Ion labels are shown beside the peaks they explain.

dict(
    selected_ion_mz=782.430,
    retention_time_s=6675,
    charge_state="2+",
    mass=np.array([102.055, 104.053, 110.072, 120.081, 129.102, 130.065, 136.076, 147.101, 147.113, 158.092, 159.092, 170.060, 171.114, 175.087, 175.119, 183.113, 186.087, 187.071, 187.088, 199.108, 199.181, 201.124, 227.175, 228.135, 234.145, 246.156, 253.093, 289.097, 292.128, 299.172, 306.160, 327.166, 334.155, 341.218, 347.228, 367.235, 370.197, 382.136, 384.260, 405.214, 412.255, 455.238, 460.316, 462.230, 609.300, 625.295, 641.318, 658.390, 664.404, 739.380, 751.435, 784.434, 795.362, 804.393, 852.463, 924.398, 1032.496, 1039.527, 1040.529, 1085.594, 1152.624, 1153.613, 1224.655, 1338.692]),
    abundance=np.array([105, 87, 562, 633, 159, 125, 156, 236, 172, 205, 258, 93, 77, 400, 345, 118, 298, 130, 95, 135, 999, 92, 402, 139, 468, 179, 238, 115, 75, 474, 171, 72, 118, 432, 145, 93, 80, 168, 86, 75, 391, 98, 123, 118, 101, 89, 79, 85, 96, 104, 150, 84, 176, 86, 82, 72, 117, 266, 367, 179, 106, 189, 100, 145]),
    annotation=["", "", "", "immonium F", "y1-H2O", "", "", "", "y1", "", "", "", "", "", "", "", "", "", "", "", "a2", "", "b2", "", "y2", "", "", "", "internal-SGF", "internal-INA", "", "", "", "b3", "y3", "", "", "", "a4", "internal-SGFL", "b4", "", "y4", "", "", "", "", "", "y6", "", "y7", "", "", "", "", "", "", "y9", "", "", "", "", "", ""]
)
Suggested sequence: IINAIC[+57.0215]QSGFLISK
Estimated confidence: 99%
Mods: carbamidomethylation on C6 | Formula: C70H118N18O20S | Monoisotopic mass: 1562.8490 Da | Share of listed intensity explained: 41% | Backbone bonds with an ion: 10 of 13 | Taxon: Chlamydomonas reinhardtii | Precursor neutral mass: 1562.845 Da | Order not shown by the fragments: C6-Q7, G9-F10

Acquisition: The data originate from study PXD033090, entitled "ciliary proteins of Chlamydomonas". Taxonomy: Chlamydomonas reinhardtii. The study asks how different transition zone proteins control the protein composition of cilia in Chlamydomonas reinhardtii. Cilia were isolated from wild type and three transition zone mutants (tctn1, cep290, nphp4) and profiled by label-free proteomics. Experimental condition: strain: 21gr (CC-1690, mt+); genotype: wild type; material: cilia. The enzyme used for digestion was trypsin. How were the spectra acquired? On Q Exactive HF, using HCD.